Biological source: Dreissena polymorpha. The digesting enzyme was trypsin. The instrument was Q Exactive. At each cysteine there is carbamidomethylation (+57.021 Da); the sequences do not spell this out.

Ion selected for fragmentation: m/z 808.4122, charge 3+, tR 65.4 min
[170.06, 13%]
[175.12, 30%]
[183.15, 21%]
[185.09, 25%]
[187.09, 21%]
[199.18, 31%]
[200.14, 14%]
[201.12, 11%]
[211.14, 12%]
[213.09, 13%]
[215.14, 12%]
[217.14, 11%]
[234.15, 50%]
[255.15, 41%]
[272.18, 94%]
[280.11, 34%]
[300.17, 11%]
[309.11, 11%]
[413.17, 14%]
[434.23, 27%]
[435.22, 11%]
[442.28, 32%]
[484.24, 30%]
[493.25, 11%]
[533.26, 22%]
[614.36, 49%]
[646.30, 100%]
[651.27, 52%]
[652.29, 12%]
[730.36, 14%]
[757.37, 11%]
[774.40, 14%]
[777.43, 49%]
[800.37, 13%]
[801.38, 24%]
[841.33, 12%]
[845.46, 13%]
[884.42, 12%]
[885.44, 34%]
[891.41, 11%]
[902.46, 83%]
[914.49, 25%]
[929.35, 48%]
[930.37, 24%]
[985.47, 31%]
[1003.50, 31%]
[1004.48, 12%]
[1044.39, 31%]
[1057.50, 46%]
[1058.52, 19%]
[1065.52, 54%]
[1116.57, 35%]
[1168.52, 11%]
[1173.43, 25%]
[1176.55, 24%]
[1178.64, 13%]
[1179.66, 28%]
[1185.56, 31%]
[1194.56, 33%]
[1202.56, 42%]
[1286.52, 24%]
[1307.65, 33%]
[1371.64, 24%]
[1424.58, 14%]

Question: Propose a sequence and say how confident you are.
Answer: KNQMDIATTLLEYGAKPDAESK
Confidence: 0.99

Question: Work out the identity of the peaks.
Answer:
m/z 646.30: y6
m/z 1065.52: y10
m/z 234.15: y2
m/z 1116.57: b10
m/z 885.44: y9-NH3
m/z 1194.56: y11
m/z 1307.65: y12
m/z 985.47: b9-H2O
m/z 1003.50: b9
m/z 484.24: b4-H2O
m/z 434.23: y4
m/z 1176.55: y11-H2O
m/z 801.38: b7
m/z 533.26: y10^2
m/z 413.17: internal-PDAE
m/z 730.36: b6
m/z 774.40: y7
m/z 884.42: b8-H2O
m/z 493.25: b9-H2O^2
m/z 757.37: y7-NH3

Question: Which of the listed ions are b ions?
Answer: b6, b7, b9 and b10.